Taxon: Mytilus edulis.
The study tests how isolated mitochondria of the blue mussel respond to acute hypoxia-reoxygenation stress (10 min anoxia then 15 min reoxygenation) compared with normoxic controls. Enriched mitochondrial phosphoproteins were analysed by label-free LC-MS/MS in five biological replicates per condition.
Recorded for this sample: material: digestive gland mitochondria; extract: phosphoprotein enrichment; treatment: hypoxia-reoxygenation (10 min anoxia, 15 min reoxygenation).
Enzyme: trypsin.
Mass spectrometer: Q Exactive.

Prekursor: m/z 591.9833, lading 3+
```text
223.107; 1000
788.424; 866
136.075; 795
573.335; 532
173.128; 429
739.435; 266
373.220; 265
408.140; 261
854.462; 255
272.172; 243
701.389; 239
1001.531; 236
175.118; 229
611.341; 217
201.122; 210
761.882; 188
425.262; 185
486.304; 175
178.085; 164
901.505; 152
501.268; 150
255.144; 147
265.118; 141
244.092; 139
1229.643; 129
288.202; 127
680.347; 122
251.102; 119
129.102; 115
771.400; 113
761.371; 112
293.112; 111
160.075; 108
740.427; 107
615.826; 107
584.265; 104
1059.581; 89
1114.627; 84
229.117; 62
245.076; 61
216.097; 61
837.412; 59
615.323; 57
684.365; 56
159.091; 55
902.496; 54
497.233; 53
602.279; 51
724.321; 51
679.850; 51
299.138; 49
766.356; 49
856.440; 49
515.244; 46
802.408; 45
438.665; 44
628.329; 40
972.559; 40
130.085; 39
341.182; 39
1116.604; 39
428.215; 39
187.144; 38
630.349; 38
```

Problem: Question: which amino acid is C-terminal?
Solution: Arginine, written R.

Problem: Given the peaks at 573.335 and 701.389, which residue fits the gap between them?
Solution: Difference 128.054, in line with glutamine (Q) (residue mass 128.059).

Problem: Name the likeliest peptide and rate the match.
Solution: SLDQASLSAISQSLTPR, near certain

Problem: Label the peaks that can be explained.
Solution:
173.128,a2+
175.118,y1+
201.122,b2+
216.097,internal-SQ
229.117,internal-LD
244.092,internal-DQ
255.144,y2-NH3+
272.172,y2+
373.220,y3+
428.215,internal-LDQA
486.304,y4+
497.233,b5-H2O+
515.244,b5+
573.335,y5+
584.265,b6-H2O+
602.279,b6+
630.349,y12++
684.365,y6-NH3+
701.389,y6+
771.400,y7-NH3+
788.424,y7+
802.408,b8+
901.505,y8+
972.559,y9+
1059.581,y10+

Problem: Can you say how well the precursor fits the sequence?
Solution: The error is +0.7 ppm relative to the theoretical m/z of 591.9829.

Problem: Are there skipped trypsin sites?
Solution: None were missed.